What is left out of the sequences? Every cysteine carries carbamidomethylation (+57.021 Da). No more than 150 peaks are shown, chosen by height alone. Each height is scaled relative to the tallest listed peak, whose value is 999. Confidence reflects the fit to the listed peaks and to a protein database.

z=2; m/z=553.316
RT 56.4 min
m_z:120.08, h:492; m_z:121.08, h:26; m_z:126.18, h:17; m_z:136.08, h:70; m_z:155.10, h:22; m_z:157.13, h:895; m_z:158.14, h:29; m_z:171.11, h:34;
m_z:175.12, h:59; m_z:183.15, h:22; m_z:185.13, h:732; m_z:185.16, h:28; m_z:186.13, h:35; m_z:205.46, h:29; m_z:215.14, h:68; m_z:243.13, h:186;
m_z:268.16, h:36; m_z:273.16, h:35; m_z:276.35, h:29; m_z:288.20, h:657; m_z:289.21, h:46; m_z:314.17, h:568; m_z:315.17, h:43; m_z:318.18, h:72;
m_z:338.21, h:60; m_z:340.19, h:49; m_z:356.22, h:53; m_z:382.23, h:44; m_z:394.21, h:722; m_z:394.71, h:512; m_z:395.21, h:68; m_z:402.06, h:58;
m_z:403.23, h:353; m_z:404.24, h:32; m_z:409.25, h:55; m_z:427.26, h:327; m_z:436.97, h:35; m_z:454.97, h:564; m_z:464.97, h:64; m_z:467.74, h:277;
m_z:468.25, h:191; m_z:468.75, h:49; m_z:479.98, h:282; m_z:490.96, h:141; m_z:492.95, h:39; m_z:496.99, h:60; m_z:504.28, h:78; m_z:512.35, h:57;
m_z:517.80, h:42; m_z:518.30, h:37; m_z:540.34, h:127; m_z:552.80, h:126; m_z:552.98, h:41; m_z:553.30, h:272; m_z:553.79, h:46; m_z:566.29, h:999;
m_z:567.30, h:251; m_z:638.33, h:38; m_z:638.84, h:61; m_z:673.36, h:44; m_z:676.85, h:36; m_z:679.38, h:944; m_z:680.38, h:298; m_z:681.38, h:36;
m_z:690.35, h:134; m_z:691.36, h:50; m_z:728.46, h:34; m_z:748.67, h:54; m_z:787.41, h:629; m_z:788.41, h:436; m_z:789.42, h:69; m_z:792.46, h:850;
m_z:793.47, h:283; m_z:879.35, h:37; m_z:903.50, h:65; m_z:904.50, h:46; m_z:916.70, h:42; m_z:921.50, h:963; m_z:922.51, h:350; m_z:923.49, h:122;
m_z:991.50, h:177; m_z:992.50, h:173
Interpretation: ALQ[+0.9840]LLYDLR, secure, 99%
Formula: C51H84N12O15
Intensity explained: 58%
Protein: Conserved oligomeric Golgi complex subunit 1 (COG1, Q8WTW3)
Protein's organism: Homo sapiens
Precursor neutral mass: 1104.617 Da
Stretches of unproven order: none
What each peak is: 175.12 (y1); 288.20 (y2); 403.23 (y3); 566.29 (y4); 679.38 (y5); 340.19 (y5++); 792.46 (y6); 921.50 (y7); 517.80 (y8++); 185.13 (b2); 314.17 (b3); 427.26 (b4); 540.34 (b5); 903.50 (y7-H2O); 409.25 (b4-H2O); 157.13 (a2); 512.35 (a5); 215.14 (internal LQ[+0.9840]-CO); 243.13 (internal LQ[+0.9840]); 356.22 (internal LQ[+0.9840]L); 136.08 (imm Y); 158.14 (a2 13C); 289.21 (y2 13C); 315.17 (b3 13C); 404.24 (y3 13C); 567.30 (y4 13C); 680.38 (y5 13C); 681.38 (y5 13C2); 793.47 (y6 13C); 904.50 (y7-H2O 13C); 922.51 (y7 13C)

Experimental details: The sample is from Homo sapiens. The digesting enzyme was trypsin. Fragment ions were generated by HCD.